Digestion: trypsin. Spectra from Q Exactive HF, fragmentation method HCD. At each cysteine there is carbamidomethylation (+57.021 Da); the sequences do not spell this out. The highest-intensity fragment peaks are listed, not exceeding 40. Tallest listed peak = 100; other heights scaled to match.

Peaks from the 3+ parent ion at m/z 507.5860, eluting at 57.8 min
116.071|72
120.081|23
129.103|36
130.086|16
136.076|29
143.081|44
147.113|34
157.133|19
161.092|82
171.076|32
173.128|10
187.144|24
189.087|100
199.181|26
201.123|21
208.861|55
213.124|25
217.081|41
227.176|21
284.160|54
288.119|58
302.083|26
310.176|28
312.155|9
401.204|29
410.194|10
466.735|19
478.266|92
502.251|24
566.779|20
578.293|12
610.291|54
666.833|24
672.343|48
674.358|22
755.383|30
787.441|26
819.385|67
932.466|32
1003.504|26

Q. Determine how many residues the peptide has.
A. 14 amino acid residues.

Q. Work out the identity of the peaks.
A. 147.113: y_1, 310.176: y_2, 478.266: y_4, 672.343: y_6, 819.385: y_7, 410.194: y_7²⁺, 932.466: y_8, 466.735: y_8²⁺, 1003.504: y_9, 502.251: y_9²⁺, 566.779: y_10²⁺, 610.291: y_11²⁺, 666.833: y_12²⁺, 189.087: b_2, 129.103: y_1-H2O, 130.086: y_1-NH3, 755.383: y_7-CH4SO, 578.293: y_11-CH4SO²⁺, 171.076: b_2-H2O, 284.160: b_3-H2O, 161.092: a_2, 173.128: internal-LS-CO, 201.123: internal-LS, 217.081: internal-SE, 288.119: internal-SEA, 401.204: internal-LSEA, 136.076: Y immonium

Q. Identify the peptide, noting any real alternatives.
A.
1. STLSEAIM[+15.9949]GHPAYK (near certain)

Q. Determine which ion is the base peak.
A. That peak, m/z 189.087, is b_2: the first 2 residues (ST), charge 1+.